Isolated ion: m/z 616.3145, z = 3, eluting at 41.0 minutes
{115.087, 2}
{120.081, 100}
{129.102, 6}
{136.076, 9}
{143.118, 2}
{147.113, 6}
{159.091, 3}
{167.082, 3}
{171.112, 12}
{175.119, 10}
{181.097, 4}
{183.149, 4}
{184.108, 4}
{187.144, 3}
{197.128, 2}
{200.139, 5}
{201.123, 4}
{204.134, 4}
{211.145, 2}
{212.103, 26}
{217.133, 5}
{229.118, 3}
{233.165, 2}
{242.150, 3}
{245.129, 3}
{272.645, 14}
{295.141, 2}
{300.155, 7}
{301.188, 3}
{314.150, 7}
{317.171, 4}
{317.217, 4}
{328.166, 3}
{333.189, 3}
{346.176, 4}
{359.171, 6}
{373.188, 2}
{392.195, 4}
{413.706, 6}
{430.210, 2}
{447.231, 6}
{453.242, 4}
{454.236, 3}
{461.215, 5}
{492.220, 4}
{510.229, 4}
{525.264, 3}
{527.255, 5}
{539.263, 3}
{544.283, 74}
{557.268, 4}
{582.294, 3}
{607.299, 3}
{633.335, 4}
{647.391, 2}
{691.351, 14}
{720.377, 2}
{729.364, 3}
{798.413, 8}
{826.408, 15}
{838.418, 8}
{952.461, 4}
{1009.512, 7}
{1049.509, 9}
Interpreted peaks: [(120.081, "imm(F)"), (143.118, "a2"), (171.112, "b2"), (175.119, "y1"), (184.108, "internal PN-CO"), (212.103, "internal PN"), (217.133, "internal FP-CO"), (242.150, "b3"), (245.129, "internal FP"), (272.645, "y5^2"), (295.141, "internal FF"), (333.189, "y3"), (346.176, "y6^2"), (359.171, "internal FPN"), (392.195, "internal FFP"), (447.231, "y4"), (453.242, "b5"), (525.264, "y9^2"), (527.255, "y5-NH3"), (544.283, "y5"), (557.268, "internal PNPTF"), (633.335, "b7-H2O"), (691.351, "y6"), (798.413, "b8"), (838.418, "y7"), (952.461, "y8"), (1009.512, "b10"), (1049.509, "y9")]
Rank 1: IGAPNPTFPNFFPNSAR - 99%
Precursor mass error: +2.9 ppm; Share of listed intensity explained: 70%; Taxon: Homo sapiens; Residues the ladder does not order: I1-G2, P4-N5, P6-F8, S15-A16

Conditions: The sample derives from Homo sapiens. Sample details: material: urine; clinical group: healthy; extract: protein fraction (ultrafiltration retentate, digested); fraction: fraction 3-5; method: LC-MS/MS, Q Exactive. Note that fragmentation was by HCD.